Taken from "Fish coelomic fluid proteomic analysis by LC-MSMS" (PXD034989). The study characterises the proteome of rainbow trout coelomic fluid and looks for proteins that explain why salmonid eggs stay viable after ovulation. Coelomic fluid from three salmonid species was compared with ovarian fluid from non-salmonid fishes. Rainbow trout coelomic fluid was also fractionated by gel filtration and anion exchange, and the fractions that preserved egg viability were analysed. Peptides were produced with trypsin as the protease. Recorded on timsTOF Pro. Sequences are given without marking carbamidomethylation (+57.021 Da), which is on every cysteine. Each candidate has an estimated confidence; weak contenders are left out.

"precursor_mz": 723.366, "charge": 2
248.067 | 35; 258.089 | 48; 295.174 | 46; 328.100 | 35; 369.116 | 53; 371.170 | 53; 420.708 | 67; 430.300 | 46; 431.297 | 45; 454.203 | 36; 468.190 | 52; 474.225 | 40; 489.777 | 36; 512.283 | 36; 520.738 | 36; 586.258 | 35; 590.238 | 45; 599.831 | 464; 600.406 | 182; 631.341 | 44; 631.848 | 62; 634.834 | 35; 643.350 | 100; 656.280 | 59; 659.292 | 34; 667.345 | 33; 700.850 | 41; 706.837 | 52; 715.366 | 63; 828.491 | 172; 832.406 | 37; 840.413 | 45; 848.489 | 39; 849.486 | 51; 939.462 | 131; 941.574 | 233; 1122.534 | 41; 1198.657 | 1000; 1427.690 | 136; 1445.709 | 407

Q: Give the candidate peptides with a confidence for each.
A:
* CSPCLNNGIAVLK (confidence 99%)

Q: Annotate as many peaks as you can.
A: 430.300: y4 | 600.406: y6 | 828.491: y8 | 941.574: y9 | 1198.657: y11 | 599.831: y11++ | 643.350: y12++ | 248.067: b2 | 634.834: y12-NH3++ | 1445.709: precursor | 258.089: internal PC | 371.170: internal PCL | 656.280: internal PCLNNG

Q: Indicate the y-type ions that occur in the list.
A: y4, y6, y8, y9, y11 and y12.